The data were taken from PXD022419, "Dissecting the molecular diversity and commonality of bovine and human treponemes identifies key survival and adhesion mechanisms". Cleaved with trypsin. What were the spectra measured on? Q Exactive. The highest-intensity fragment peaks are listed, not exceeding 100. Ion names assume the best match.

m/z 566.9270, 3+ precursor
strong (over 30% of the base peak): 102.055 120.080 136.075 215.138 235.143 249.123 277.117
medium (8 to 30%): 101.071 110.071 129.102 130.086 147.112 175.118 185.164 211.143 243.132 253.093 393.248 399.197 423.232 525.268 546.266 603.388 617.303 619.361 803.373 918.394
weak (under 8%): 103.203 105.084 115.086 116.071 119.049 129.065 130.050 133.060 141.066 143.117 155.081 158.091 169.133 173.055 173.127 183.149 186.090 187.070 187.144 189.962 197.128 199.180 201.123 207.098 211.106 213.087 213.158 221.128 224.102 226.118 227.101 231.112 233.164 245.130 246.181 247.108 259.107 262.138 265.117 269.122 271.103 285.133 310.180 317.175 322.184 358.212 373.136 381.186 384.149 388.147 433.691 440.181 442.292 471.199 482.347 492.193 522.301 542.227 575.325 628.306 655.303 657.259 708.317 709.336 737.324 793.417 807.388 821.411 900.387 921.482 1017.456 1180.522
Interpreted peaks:
136.075 → imm. Y
120.080 → imm. F
215.138 → a2
249.123 → internal-EF-CO
277.117 → internal-EF
102.055 → imm. E
110.071 → imm. H
147.112 → y1
918.394 → y8
243.132 → b2
399.197 → y3
129.102 → y1-H2O
803.373 → y7
253.093 → internal-HD
617.303 → y5
130.086 → y1-NH3
546.266 → y4
1017.456 → y9
1180.522 → y10
440.181 → internal-FEY
262.138 → y2
259.107 → internal-EF-H2O
285.133 → internal-FH
373.136 → internal-N[Deamidated]GEA
187.070 → internal-GE
900.387 → y8-H2O
381.186 → y3-H2O
471.199 → internal-AFHD
173.055 → internal-N[Deamidated]G
Proposed sequence: LEFEYVN[Deamidated]GEAFHDK [almost certain]
PTMs: deamidation on N7
Calculated mass: 1697.7573 Da
Mass error: +1.1 ppm
Bonds covered: 10 of 13
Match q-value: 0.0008
Protein: Multiple sugar transport system substrate-binding protein (HMPREF9195_01391, A0AA87NRL8)
Location: 69-82
Order not fixed by the main ion series: L1-E2, F3-E4, G8-E9